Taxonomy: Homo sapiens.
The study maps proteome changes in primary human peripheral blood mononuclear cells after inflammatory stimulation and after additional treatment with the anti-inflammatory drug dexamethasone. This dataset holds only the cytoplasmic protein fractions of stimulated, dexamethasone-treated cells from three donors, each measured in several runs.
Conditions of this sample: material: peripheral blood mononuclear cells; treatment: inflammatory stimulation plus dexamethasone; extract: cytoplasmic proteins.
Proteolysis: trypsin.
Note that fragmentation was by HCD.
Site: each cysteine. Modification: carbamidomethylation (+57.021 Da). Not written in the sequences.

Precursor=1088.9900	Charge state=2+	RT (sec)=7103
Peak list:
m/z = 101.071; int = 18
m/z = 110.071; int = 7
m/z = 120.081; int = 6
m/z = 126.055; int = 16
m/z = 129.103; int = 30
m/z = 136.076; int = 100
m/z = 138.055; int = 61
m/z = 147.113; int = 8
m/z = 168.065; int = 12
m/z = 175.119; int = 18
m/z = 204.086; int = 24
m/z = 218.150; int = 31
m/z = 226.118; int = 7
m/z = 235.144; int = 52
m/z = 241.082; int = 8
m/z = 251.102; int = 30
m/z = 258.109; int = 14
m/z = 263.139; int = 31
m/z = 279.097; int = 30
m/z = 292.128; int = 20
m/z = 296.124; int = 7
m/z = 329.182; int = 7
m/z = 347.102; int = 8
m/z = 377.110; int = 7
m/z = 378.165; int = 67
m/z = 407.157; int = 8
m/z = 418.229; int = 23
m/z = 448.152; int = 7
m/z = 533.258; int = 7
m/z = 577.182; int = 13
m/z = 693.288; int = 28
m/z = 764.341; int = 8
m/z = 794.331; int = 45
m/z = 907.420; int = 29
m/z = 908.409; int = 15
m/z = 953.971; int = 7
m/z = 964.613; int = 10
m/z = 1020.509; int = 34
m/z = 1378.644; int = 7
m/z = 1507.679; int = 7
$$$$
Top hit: VYDYQEDGSVLLTCDAEAK as its M+1 isotope
Estimated confidence: probable
Chemical formula: C93H142N22O36S
Calculated mass: 2174.9678 Da
Intensity explained: 75%
Cleavages seen: 12 of 18
Source protein: T-cell surface glycoprotein CD3 gamma chain (CD3G, P09693)
Residues: 33-51
Taxon: Homo sapiens
Residues whose order the peaks leave open: V1-Y2, Y4-Q5, D7-V10, A16-E17
Ions assigned: Y immonium at 136.076; b3 at 378.165; a2 at 235.144; y7 at 794.331; y9 at 1020.509; b2 at 263.139; y2 at 218.150; internal-YD-CO at 251.102; internal-YD at 279.097; y1-H2O at 129.103; y8 at 907.420; y6 at 693.288; y4 at 418.229; internal-YQ at 292.128; Q immonium at 101.071; internal-QE at 258.109; internal-CDA at 347.102; internal-DYQ at 407.157; y1 at 147.113; y3-H2O at 329.182; y14 at 1507.679; y5 at 533.258; y13 at 1378.644; internal-TCD at 377.110; internal-TCDA at 448.152